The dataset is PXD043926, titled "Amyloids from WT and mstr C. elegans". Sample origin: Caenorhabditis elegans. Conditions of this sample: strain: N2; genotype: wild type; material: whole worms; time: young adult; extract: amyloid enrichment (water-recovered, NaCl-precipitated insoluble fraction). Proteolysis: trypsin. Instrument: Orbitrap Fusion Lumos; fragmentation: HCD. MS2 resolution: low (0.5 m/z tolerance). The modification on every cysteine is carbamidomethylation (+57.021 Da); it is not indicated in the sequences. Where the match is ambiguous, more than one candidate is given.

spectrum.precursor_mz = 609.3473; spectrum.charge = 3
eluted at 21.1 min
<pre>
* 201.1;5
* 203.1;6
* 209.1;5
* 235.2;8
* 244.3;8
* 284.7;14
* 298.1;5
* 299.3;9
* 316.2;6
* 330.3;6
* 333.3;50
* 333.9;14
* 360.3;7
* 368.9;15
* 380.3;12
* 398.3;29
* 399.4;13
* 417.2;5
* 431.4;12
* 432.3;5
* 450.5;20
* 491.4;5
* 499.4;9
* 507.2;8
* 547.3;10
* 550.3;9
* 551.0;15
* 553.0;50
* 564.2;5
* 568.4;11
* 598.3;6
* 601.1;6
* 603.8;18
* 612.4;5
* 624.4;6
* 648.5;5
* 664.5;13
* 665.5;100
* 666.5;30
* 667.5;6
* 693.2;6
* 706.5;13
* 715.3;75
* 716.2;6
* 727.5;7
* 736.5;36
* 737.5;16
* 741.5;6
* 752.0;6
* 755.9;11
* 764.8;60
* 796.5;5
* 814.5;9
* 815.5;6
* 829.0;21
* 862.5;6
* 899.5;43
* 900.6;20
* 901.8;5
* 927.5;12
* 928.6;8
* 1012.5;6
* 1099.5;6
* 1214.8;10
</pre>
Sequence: GLKVTLDSLYAPHAGKR
ID confidence: 99%
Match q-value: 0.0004
From protein: Probable voltage-dependent anion-selective channel (vdac-1, Q21752)
Order taken from the database: G1-L2, G15-R17
Marked peaks: 360.3: y3, 431.4: y4, 568.4: y5, 284.7: y5²⁺, 665.5: y6, 333.3: y6²⁺, 736.5: y7, 368.9: y7²⁺, 899.5: y8, 450.5: y8²⁺, 1012.5: y9, 507.2: y9²⁺, 1099.5: y10, 1214.8: y11, 664.5: y12²⁺, 715.3: y13²⁺, 764.8: y14²⁺, 829.0: y15²⁺, 553.0: y15³⁺, 299.3: b3, 398.3: b4, 499.4: b5, 612.4: b6, 727.5: b7, 814.5: b8, 927.5: b9, 380.3: b4-H2O, 796.5: b8-H2O, 550.3: y10²⁺ or y5-H2O, 603.8: p-H2O³⁺, 666.5: y6 13C, 737.5: y7 13C, 815.5: b8 13C, 900.6: y8 13C, 928.6: b9 13C